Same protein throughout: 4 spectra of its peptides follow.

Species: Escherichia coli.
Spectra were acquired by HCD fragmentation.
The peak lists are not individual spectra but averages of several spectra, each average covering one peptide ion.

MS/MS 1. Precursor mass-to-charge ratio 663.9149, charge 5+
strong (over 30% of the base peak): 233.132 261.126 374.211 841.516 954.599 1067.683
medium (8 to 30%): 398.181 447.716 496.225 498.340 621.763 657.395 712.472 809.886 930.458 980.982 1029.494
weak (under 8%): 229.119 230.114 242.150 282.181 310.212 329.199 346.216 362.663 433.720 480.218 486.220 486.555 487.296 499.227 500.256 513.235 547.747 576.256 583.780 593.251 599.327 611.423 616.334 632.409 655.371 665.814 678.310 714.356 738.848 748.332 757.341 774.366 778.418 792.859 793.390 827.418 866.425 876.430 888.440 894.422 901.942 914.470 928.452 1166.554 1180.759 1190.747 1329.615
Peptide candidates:
#1 RDSHPMAVMC(cam)GITGALAAFYHDSLDVNNPR (99%)
Annotated peaks: 621.763 b11²⁺, 447.716 b8²⁺, 398.181 b7²⁺, 809.886 y14²⁺, 1029.494 y9, 930.458 y17²⁺, 980.982 y18²⁺, 496.225 b4, 576.256 b5-NH3, 866.425 y15²⁺, 774.366 y13²⁺, 1166.554 y10, 914.470 y8, 599.327 y5, 583.780 y10²⁺, 513.235 b9²⁺, 714.356 y6, 1329.615 y11, 593.251 b10²⁺, 894.422 b8, 486.555 b13³⁺ 13C, 738.848 y12²⁺, 362.663 b6²⁺, 230.114 int TGA, 757.341 b14²⁺, 678.310 b12²⁺, 901.942 y16²⁺, 748.332 b14-H2O²⁺, 242.150 int GAL, 792.859 b15²⁺, 486.220 b13³⁺, 500.256 y4

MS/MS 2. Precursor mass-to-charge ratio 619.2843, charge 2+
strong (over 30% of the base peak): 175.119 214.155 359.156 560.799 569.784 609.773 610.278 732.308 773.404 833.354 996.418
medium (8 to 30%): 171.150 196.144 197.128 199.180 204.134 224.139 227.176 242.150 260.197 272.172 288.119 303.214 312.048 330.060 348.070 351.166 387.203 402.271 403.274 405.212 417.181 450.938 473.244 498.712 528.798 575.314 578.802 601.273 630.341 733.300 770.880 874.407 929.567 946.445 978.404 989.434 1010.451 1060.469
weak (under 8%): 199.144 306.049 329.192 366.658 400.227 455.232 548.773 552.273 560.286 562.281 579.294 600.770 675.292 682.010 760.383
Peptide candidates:
#1 QLYTGY(ph)EKR (99%)
Annotated peaks: 610.278 precursor-H2O²⁺, 996.418 y7, 833.354 y6, 732.308 y5, 175.119 y1, 214.155 a2, 498.712 y7²⁺, 417.181 y6²⁺, 224.139 b2-H2O, 242.150 b2, 303.214 y2, 387.203 b3-H2O, 978.404 y7-H2O, 733.300 y5 13C, 405.212 b3, 366.658 y5²⁺, 675.292 y4

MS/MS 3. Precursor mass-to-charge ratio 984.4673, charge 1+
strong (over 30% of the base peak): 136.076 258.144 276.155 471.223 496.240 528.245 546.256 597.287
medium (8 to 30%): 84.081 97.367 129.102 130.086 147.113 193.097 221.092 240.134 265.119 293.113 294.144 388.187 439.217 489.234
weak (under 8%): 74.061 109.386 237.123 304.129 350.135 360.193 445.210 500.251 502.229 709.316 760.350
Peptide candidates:
#1 Q(pyro)LYTGYEK (99%)
Annotated peaks: 528.245 b5-H2O, 136.076 imm(Y), 496.240 y4, 276.155 y2, 546.256 b5, 471.223 b4-H2O, 258.144 y2-H2O, 597.287 y5, 147.113 y1, 489.234 b4, 439.217 y3, 129.102 y1-H2O, 84.081 imm(K-NH3), 388.187 b3, 221.092 int GY, 293.113 int YE, 265.119 int YT, 193.097 int GY-CO, 760.350 y6, 237.123 int YT-CO, 360.193 a3, 709.316 b6, 74.061 imm(T), 350.135 int GYE

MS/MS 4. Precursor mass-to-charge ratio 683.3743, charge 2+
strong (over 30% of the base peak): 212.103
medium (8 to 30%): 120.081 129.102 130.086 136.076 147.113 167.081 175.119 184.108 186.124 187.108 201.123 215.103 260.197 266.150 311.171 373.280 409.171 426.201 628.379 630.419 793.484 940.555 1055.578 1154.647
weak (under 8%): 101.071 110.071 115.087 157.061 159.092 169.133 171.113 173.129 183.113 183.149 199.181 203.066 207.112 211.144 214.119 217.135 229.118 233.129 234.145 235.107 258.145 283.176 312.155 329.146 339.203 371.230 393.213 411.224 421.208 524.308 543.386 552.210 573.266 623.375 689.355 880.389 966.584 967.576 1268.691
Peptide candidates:
#1 PNVDFYSGIILK (99%)
Annotated peaks: 212.103 b2, 147.113 y1, 129.102 y1-H2O, 120.081 imm(F), 136.076 imm(Y), 260.197 y2, 184.108 a2, 311.171 b3, 1055.578 y9, 426.201 b4, 186.124 int NV-CO, 373.280 y3, 215.103 int VD, 187.108 int VD-CO, 409.171 b4-NH3, 130.086 y1-NH3, 1154.647 y10, 793.484 y7, 630.419 y6, 940.555 y8, 1268.691 y11, 258.145 int SGI, 329.146 int NVD, 214.119 int NV, 543.386 y5, 371.230 int SGII, 880.389 b8, 171.113 int GI, 573.266 b5, 283.176 a3, 421.208 int YSGI

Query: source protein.
Citrate synthase (gltA, P0ABH7).

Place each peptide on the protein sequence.
RDSHPMAVMCGITGALAAFYHDSLDVNNPR (127-156), PNVDFYSGIILK (360-371), QLYTGYEK (411-418), QLYTGYEKR (411-419).

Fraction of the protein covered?
12% of the protein: 51 of 427 residues.